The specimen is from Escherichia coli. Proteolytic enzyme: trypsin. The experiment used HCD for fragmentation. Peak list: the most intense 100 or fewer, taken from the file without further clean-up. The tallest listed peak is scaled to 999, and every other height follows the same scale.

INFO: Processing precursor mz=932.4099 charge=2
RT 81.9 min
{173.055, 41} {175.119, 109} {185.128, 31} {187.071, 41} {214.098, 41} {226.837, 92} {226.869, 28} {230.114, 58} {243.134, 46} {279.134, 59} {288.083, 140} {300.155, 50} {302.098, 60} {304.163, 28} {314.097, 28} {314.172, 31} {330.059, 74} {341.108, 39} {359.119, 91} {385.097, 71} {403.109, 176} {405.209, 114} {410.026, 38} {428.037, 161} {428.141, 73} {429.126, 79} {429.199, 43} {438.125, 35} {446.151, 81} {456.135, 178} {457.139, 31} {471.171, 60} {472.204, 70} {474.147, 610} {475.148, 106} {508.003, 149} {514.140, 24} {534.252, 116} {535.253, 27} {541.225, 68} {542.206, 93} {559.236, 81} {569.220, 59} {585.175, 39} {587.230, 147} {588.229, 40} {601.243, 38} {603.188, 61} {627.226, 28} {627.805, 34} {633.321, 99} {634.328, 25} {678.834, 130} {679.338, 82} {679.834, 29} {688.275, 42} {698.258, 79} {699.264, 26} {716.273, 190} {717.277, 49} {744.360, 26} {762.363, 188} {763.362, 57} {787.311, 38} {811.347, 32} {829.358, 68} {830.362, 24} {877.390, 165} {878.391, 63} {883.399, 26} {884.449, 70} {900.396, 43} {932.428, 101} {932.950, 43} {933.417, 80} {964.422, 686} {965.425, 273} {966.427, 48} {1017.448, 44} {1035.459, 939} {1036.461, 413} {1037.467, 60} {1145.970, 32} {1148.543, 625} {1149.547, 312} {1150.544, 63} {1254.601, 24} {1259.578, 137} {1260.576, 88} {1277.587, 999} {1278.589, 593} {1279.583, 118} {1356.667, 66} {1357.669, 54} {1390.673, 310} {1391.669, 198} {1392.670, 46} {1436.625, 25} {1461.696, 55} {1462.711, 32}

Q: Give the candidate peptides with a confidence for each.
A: DGDDAIELASDEVETER 99%

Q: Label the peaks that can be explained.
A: 173.055: b2, 175.119: y1, 185.128: internal AI, 187.071: internal DA, 243.134: internal IE, 288.083: b3, 300.155: internal DAI, 302.098: internal DDA, 304.163: y2, 314.172: internal AIE, 359.119: internal GDDA, 385.097: b4-H2O, 403.109: b4, 405.209: y3, 429.199: internal DAIE, 446.151: a5, 456.135: b5-H2O, 457.139: b5-H2O isotope, 474.147: b5, 475.148: b5 isotope, 534.252: y4, 535.253: y4 isotope, 559.236: a6, 569.220: b6-H2O, 587.230: b6, 588.229: b6 isotope, 633.321: y5, 634.328: y5 isotope, 688.275: a7, 698.258: b7-H2O, 699.264: b7-H2O isotope, 716.273: b7, 717.277: b7 isotope, 762.363: y6, 763.362: y6 isotope, 811.347: b8-H2O, 829.358: b8, 830.362: b8 isotope, 877.390: y7, 878.391: y7 isotope, 900.396: b9, 964.422: y8, 965.425: y8 isotope, 966.427: y8 2nd isotope, 1017.448: y9-H2O, 1035.459: y9, 1036.461: y9 isotope, 1037.467: y9 2nd isotope, 1148.543: y10, 1149.547: y10 isotope, 1150.544: y10 2nd isotope, 1259.578: y11-H2O, 1260.576: y11-H2O isotope, 1277.587: y11, 1278.589: y11 isotope, 1279.583: y11 2nd isotope, 1390.673: y12, 1391.669: y12 isotope, 1392.670: y12 2nd isotope, 1461.696: y13, 1462.711: y13 isotope